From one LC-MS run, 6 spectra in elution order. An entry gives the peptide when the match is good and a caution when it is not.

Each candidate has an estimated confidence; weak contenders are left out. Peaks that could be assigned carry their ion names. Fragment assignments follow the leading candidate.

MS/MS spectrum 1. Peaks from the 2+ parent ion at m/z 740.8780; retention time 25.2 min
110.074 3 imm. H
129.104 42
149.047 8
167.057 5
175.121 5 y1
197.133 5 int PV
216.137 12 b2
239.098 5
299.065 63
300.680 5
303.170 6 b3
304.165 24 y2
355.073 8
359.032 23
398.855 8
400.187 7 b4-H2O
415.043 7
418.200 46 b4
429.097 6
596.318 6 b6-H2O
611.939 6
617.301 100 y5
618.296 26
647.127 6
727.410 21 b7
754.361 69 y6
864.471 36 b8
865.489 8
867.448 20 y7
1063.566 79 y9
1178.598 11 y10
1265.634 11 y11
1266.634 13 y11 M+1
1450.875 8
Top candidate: SKSDPVLHPSEER
Certainty: secure, 99%
Matched intensity: 67%; Bonds covered: 8 of 12

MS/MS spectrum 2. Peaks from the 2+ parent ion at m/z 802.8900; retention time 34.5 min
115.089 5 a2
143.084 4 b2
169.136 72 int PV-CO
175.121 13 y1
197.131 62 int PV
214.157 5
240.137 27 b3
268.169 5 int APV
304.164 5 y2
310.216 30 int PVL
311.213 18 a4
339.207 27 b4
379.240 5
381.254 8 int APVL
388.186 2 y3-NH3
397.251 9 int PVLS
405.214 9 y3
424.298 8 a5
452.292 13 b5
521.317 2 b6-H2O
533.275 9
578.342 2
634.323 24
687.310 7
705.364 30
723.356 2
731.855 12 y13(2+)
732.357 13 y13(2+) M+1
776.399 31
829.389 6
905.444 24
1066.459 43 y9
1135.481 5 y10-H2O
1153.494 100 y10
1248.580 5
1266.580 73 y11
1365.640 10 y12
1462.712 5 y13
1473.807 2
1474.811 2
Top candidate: AAPVLSC(+57.02)EAATQ(+0.98)TER
Certainty: secure, 99%
Matched intensity: 79%; Bonds covered: 8 of 14

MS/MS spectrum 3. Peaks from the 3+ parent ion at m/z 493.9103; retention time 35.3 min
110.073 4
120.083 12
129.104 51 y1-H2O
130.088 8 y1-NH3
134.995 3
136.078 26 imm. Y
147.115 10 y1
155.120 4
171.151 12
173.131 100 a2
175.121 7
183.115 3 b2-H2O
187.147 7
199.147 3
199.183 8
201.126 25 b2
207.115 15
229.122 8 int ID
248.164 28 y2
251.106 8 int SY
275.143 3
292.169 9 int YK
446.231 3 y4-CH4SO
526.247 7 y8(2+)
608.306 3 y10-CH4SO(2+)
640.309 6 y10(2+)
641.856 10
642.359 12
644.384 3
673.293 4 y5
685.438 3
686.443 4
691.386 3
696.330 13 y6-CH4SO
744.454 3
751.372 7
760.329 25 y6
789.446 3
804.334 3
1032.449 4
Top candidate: SLIDYKSYM(+15.99)DTK
Certainty: secure, 99%
Matched intensity: 72%; Bonds covered: 6 of 11

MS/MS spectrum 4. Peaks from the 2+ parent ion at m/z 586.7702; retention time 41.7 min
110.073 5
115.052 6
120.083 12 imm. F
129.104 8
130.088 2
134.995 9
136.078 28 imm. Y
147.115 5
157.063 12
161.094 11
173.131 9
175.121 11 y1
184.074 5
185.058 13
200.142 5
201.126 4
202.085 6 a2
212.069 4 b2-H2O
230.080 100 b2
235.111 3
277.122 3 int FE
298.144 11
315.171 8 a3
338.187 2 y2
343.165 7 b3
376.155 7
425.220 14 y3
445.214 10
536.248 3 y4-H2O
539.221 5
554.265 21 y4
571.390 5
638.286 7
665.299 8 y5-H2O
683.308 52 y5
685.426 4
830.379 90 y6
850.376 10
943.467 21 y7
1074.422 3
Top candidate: NN(+0.98)IFEESYR
Certainty: uncertain, 55%
Next best: N(+0.98)NIFEESYR - uncertain, 45%

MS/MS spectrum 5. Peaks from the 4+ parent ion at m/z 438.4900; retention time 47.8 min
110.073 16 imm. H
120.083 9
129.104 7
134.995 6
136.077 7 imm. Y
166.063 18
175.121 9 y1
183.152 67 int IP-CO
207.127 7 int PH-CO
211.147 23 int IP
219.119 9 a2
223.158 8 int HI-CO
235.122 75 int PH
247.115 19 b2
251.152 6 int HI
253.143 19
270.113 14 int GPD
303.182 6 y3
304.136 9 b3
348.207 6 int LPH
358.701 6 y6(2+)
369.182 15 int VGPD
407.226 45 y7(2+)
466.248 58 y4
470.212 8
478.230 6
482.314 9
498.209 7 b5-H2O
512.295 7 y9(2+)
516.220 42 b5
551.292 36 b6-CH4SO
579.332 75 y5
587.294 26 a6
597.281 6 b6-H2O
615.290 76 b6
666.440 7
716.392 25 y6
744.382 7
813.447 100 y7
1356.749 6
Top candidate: M(+15.99)VGPDVIPLPHIYGAR
Certainty: secure, 99%
Matched intensity: 89%; Bonds covered: 11 of 15

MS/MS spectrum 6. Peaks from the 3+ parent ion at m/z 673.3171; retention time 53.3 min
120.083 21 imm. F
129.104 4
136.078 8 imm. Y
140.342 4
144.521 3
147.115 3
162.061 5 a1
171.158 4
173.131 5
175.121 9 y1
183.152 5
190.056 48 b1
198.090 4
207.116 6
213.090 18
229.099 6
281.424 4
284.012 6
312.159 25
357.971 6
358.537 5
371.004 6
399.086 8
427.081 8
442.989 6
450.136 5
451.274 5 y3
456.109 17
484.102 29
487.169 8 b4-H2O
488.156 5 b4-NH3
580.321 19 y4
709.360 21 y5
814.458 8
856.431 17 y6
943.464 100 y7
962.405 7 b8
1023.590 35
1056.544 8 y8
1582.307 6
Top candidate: (+42.01)-M(+15.99)NNSLENTISFEEYIR
Certainty: probable, 90%
Matched intensity: 55%; Bonds covered: 8 of 15

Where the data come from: Derived from Homo sapiens. The proteins underwent trypsin digestion. Spectra were acquired by HCD fragmentation.